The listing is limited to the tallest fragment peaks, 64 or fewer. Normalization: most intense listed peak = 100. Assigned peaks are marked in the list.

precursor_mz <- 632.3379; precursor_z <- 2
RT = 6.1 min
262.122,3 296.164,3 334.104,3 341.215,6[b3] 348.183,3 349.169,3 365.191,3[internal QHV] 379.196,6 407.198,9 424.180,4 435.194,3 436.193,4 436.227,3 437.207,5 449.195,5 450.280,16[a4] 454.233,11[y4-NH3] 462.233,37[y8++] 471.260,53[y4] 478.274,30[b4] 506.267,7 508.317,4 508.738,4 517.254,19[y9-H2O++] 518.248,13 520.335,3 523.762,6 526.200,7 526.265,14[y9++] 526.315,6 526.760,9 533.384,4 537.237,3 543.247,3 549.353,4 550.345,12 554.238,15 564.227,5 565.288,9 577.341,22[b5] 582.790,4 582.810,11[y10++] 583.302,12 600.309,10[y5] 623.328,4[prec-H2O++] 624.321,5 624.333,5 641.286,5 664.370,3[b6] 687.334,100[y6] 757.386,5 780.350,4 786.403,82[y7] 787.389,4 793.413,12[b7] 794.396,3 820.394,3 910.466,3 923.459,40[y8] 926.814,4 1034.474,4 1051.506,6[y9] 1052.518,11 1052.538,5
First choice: VLQHVSEPQAR (0.99)
Modifications: none
Theoretical neutral mass: 1262.6731 Da
Intensity explained: 66%
Backbone bonds with an ion: 7 of 10
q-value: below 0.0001
Precursor neutral mass: 1262.661 Da

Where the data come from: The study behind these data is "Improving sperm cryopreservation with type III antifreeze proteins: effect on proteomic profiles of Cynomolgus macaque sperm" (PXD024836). Enzyme used for proteolysis: trypsin. Data acquired on timsTOF Pro.